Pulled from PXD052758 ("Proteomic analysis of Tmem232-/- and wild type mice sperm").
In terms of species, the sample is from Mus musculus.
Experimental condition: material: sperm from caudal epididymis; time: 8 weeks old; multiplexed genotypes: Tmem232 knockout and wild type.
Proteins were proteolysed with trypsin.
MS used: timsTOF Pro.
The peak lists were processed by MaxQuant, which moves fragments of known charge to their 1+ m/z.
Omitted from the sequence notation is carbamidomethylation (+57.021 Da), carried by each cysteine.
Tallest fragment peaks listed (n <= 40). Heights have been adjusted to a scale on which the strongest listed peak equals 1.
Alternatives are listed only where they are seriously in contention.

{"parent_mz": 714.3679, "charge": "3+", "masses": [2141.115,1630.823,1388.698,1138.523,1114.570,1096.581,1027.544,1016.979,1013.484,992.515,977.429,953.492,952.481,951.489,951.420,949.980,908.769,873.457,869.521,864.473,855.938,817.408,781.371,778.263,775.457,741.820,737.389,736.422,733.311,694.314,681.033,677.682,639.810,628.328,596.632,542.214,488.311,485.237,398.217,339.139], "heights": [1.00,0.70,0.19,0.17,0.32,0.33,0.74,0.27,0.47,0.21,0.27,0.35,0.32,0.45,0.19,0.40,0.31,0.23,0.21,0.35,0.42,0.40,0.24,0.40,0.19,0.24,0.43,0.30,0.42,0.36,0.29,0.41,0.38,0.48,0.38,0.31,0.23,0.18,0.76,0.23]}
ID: LTLHNSDLGYYQYELALK
Assignment confidence: 90%
Alternative assignments: nothing close
Monoisotopic mass: 2140.0841 Da
Mass error: -1.0 ppm
Matched intensity: 17%
Bonds covered: 5 of 17
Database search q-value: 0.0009
From protein: Hydrocephalus-inducing protein (Hydin, Q80W93)
Location: 4938-4955
Organism: Mus musculus
Residues whose order the peaks leave open: L1-D7, L8-G9, Y13-K18
Interpreted peaks: y6 at 736.422 | b7 at 781.371 | y7 at 864.473 | b9 at 951.489 | y8 at 1027.544 | b10 at 1114.570